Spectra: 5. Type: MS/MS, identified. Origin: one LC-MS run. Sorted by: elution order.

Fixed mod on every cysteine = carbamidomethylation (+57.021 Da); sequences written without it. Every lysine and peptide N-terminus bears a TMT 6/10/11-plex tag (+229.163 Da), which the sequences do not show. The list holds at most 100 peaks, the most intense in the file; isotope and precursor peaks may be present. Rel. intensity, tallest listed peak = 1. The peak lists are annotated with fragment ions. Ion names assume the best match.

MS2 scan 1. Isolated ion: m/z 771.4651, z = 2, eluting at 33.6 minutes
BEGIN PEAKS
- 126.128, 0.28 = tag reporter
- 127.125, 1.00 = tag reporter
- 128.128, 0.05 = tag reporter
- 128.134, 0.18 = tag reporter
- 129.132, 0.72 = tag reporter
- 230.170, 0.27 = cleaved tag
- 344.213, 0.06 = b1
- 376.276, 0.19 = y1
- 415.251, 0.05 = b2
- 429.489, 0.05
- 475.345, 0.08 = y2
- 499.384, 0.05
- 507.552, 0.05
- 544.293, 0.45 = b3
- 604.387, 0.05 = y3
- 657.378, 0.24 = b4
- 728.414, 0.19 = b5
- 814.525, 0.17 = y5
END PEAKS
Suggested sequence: NAEIAPIEVK [firm, 99%]
Formula: C64[13C]8H122N14[15N]2O20
Explained intensity: 96%
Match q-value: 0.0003
Protein: 3-ketoacyl-CoA thiolase, mitochondrial (acaa2, Q7ZVG1)
Protein positions: 200-209
Observed mass: 1540.916 Da

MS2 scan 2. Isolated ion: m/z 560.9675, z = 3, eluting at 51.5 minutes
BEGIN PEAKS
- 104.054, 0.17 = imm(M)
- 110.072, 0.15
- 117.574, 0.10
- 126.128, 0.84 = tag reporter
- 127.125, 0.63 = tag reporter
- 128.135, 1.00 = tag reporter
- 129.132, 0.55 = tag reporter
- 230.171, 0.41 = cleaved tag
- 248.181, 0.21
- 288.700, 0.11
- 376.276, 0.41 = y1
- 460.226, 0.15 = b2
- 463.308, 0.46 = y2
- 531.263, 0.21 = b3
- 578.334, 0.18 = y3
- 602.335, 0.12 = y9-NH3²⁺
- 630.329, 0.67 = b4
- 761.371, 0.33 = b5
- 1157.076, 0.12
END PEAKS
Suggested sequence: DDAVMVELDSK via the M+1 peak [firm, 99%]
Formula: C66[13C]8H124N14[15N]2O25S
Explained intensity: 90%
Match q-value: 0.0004
Protein: Mucin-5B (muc2.1, A0AC58IXE6)
Protein positions: 146-156
Observed mass: 1679.881 Da (M+1 peak)

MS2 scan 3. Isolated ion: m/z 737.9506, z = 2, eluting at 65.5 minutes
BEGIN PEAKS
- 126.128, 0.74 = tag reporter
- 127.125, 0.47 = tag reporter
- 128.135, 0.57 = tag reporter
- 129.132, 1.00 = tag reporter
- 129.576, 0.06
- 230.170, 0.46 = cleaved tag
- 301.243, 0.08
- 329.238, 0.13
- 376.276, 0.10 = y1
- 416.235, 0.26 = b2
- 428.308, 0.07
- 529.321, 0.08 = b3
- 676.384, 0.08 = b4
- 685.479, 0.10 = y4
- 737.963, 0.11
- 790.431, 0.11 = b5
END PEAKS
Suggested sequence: ADIFNPVIK [firm, 99%]
Formula: C64[13C]8H117N13[15N]2O17
Explained intensity: 90%
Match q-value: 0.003
Protein: Creatine kinase U-type, mitochondrial (ckmt1, Q7ZUN7)
Protein positions: 120-128
Observed mass: 1473.887 Da

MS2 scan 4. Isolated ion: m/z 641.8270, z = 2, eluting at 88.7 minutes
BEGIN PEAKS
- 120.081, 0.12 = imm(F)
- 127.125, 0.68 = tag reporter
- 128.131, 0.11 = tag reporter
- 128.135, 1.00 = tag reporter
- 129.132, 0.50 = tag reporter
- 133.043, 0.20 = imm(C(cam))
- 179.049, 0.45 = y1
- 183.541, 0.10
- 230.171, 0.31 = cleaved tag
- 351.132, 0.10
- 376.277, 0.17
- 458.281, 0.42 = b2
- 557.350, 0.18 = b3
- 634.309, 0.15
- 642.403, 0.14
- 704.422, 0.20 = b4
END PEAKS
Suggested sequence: LDVFTADLC [firm, 99%]
Formula: C54[13C]4H92N11[15N]O18S
Explained intensity: 86%
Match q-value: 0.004
Protein: Lysosome membrane protein 2 isoform X1 (scarb2b, A0A2R8Q7M1)
Protein positions: 271-279
Observed mass: 1281.639 Da

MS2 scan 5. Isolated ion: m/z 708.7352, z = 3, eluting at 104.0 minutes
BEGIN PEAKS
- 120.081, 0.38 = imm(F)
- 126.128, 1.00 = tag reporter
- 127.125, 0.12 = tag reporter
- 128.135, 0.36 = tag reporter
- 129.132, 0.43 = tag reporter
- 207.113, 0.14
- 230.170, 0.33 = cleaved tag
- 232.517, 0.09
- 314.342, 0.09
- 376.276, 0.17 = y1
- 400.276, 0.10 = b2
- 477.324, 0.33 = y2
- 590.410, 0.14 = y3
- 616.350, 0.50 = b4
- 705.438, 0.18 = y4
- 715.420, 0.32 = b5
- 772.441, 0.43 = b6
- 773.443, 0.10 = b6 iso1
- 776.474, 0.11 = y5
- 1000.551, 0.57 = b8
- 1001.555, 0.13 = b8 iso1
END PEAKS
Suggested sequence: VASEVGLDISFADLTK via the M+1 peak [firm, 99%]
Formula: C90[13C]8H161N19[15N]2O30
Explained intensity: 95%
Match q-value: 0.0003
Protein: Cystathionine gamma-lyase (cth, F1QPF7)
Protein positions: 126-141
Observed mass: 2123.184 Da (M+1 peak)

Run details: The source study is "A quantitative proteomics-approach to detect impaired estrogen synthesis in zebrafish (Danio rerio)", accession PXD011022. The origin of the sample is Danio rerio. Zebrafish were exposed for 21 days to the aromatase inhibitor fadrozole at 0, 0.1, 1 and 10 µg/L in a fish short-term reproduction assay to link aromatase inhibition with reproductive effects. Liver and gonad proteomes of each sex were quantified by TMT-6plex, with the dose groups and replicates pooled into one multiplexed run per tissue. Proteins were subjected to digestion with trypsin. Acquisition instrument: Q Exactive.